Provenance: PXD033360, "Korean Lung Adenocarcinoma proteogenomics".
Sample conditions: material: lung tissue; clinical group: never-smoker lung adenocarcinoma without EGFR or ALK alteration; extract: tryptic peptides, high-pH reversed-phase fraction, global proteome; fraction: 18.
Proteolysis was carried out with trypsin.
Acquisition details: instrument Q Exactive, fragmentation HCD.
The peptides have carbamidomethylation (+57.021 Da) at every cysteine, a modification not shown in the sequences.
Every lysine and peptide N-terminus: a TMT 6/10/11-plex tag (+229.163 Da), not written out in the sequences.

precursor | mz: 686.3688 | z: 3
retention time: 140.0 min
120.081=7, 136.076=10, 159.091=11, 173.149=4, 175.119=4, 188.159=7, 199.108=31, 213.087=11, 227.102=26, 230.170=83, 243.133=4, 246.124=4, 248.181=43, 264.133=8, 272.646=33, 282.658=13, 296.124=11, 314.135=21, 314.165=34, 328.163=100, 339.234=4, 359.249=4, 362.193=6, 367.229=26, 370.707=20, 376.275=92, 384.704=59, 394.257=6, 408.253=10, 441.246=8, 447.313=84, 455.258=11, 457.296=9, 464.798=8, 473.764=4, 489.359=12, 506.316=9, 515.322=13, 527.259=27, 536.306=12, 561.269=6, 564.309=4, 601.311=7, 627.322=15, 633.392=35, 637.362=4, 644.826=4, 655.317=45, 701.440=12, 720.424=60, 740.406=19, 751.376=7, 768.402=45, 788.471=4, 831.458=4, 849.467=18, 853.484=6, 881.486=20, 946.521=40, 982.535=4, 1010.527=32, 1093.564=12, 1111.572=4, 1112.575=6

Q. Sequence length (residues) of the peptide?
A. It contains 13 residues.

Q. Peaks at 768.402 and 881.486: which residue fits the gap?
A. The spacing comes out at 113.084. That corresponds to leucine or isoleucine (L/I), residue mass 113.084.

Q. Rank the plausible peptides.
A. HCQLLETPESWAK
Est. probability: 0.99

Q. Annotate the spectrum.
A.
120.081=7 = ?, 136.076=10 = ?, 159.091=11 = Imm-W, 173.149=4 = ?, 175.119=4 = ?, 188.159=7 = ?, 199.108=31 = int. TP, 213.087=11 = ?, 227.102=26 = int. PE, 230.170=83 = cleaved tag, 243.133=4 = int. LE, 246.124=4 = ?, 248.181=43 = ?, 264.133=8 = b2++, 272.646=33 = ?, 282.658=13 = ?, 296.124=11 = int. PES-H2O, 314.135=21 = int. PES, 314.165=34 = ?, 328.163=100 = b3++, 339.234=4 = a1+, 359.249=4 = y1-NH3+, 362.193=6 = ?, 367.229=26 = b1+, 370.707=20 = ?, 376.275=92 = y1+, 384.704=59 = b4++, 394.257=6 = ?, 408.253=10 = ?, 441.246=8 = b5++, 447.313=84 = y2+, 455.258=11 = ?, 457.296=9 = ?, 464.798=8 = ?, 473.764=4 = y6++, 489.359=12 = ?, 506.316=9 = ?, 515.322=13 = ?, 527.259=27 = b2+, 536.306=12 = ?, 561.269=6 = ?, 564.309=4 = ?, 601.311=7 = ?, 627.322=15 = a3+, 633.392=35 = y3+, 637.362=4 = ?, 644.826=4 = ?, 655.317=45 = b3+, 701.440=12 = ?, 720.424=60 = y4+, 740.406=19 = a4+, 751.376=7 = b4-NH3+, 768.402=45 = b4+, 788.471=4 = ?, 831.458=4 = y5-H2O+, 849.467=18 = y5+, 853.484=6 = ?, 881.486=20 = b5+, 946.521=40 = y6+, 982.535=4 = a6+, 1010.527=32 = b6+, 1093.564=12 = b7-H2O+, 1111.572=4 = b7+, 1112.575=6 = ?